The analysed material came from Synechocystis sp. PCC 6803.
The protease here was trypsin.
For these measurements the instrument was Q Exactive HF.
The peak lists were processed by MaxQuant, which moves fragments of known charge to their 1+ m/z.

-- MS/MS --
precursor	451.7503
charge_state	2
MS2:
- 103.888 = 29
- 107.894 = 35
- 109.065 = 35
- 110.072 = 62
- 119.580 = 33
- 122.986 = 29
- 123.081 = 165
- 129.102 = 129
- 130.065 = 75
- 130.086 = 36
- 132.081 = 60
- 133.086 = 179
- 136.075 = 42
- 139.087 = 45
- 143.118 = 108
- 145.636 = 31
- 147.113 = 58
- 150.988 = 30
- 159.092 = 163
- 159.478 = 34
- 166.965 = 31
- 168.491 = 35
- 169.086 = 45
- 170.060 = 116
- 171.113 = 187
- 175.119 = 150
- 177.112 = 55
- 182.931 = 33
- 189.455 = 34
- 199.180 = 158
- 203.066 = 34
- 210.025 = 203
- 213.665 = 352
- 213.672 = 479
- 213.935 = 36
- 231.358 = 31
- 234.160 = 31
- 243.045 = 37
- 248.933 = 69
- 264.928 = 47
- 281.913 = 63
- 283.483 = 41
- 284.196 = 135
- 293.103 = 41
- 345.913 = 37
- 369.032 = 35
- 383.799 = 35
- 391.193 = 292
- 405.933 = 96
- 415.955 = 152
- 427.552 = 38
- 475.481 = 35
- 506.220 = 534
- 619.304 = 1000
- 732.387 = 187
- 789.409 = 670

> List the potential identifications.
LGIIDSER
Estimated probability: 99%

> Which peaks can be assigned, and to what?
619.304 y5 | 789.409 y7 | 506.220 y4 | 391.193 y3 | 732.387 y6 | 171.113 b2 | 175.119 y1 | 284.196 b3 | 143.118 a2 | 203.066 internal DS

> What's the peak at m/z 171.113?
m/z 171.113 represents b2, namely the first 2 residues (LG), charge 1+.

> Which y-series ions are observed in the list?
y1, y3, y4, y5, y6 and y7.